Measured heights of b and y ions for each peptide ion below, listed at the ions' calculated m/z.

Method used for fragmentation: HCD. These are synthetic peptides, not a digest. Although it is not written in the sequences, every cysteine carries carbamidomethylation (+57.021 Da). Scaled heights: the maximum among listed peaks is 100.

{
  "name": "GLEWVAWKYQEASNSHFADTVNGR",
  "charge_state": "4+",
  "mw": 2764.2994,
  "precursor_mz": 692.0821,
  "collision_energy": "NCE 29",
  "mz_array": [898.403,171.113,727.675,760.698,732.363,703.996,879.432,688.321,641.970,822.724,300.155,661.326,816.872,546.299,752.842,175.119,486.235,962.451,331.167,585.303,656.340,842.420,346.183,609.286,552.265,652.803],
  "intensity_array": [100,88,86,63,55,53,52,49,42,39,36,36,35,33,31,28,27,27,17,15,15,14,12,10,10,10],
  "ann": ["y16^2+","b2","y19^3+","y20^3+","y7","y18^3+","y8","y13^2+","y17^3+","y21^3+","b3","y6","y15^2+","y5","y14^2+","y1","b4","y17^2+","y6^2+","b5","b6","b7","y3","y11^2+","y10^2+","y12^2+"]
}

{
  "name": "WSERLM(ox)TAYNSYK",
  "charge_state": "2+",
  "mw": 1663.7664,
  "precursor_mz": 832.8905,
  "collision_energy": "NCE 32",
  "mz_array": [147.113,310.176,397.208,511.251,678.306,1154.530,1355.605,674.314,991.467,1268.573,559.262],
  "intensity_array": [100,69,67,46,26,23,23,20,17,16,15],
  "ann": ["y1","y2","y3","y4","b11^2+","b9","b11","y5","b8","b10","b4"]
}

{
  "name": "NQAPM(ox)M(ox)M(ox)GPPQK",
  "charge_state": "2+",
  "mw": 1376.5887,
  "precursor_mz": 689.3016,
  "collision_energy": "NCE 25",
  "mz_array": [243.109,1064.457,532.732,314.146,568.251,1135.495,469.277,526.298,632.280,147.113,820.369,909.326,372.224,673.334,967.405,852.305,1231.490,558.234,484.206,275.171,705.269,1006.379,411.199],
  "intensity_array": [100,90,80,76,70,29,11,8,6,4,3,3,3,3,3,2,1,1,1,1,1,1,1],
  "ann": ["b2","y9","y9^2+","b3","y10^2+","y10","y4","y5","y11^2+","y1","y7","b8","y3","y6","y8","b7","b11","b5","y8^2+","y2","b6","b9","b4"]
}

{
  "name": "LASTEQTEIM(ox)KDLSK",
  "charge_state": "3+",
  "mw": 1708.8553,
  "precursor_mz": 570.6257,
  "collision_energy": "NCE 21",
  "mz_array": [763.374,798.893,185.128,719.858,669.334,604.813,272.160,737.386,540.784,682.324,347.229,782.382,373.208],
  "intensity_array": [100,27,20,6,4,2,2,1,1,1,1,1,1],
  "ann": ["y13^2+","y14^2+","b2","y12^2+","y11^2+","y10^2+","b3","y6","y9^2+","b12^2+","y3","b14^2+","b4"]
}